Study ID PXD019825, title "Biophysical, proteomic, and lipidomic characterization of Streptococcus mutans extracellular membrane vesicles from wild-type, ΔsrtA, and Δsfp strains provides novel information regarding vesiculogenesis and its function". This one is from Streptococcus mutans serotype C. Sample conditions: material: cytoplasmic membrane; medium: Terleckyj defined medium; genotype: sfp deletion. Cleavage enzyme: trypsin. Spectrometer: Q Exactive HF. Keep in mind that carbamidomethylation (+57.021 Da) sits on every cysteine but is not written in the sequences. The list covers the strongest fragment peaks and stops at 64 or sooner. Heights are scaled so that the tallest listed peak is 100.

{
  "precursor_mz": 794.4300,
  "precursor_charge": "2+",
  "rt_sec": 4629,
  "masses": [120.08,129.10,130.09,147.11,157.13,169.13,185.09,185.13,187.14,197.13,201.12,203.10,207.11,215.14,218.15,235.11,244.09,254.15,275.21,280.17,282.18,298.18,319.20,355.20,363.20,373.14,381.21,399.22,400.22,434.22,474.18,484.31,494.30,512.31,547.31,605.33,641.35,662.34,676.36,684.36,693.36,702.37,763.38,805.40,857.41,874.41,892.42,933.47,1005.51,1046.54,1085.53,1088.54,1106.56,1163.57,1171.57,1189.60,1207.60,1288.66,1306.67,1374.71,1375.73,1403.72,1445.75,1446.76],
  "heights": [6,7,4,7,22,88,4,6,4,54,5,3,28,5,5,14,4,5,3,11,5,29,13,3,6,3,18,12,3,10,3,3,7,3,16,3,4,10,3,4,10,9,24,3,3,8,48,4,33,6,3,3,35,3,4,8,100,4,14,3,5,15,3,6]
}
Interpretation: AIPVTTIETDLDTAK [confident, 99%]
Theoretical neutral mass: 1586.8403 Da
Error: +3.2 ppm
Intensity explained: 80%
Backbone bonds with an ion: 13 of 14
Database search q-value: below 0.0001
Protein match: Alanine--tRNA ligase (alaS, Q8CWY0)
Residues: 626-640
Protein's organism: Streptococcus mutans
Measured neutral mass: 1586.845 Da
What each peak is: y1-H2O 129.10, y1-NH3 130.09, y1 147.11, a2 157.13, internal-PV-CO 169.13, internal-TT-H2O 185.09, b2 185.13, internal-TI-CO 187.14, internal-PV 197.13, y2-NH3 201.12, internal-TT 203.10, internal-TI 215.14, y2 218.15, internal-PVT-H2O 280.17, b3 282.18, internal-PVT 298.18, y3 319.20, internal-PVTT 399.22, y4 434.22, internal-PVTTI 512.31, y5 547.31, internal-PVTTIE 641.35, y6 662.34, y13-H2O++ 693.36, y13++ 702.37, y7 763.38, y8-H2O 874.41, y8 892.42, y9 1005.51, y10-H2O 1088.54, y10 1106.56, y11-H2O 1189.60, y11 1207.60, y12-H2O 1288.66, y12 1306.67, y13 1403.72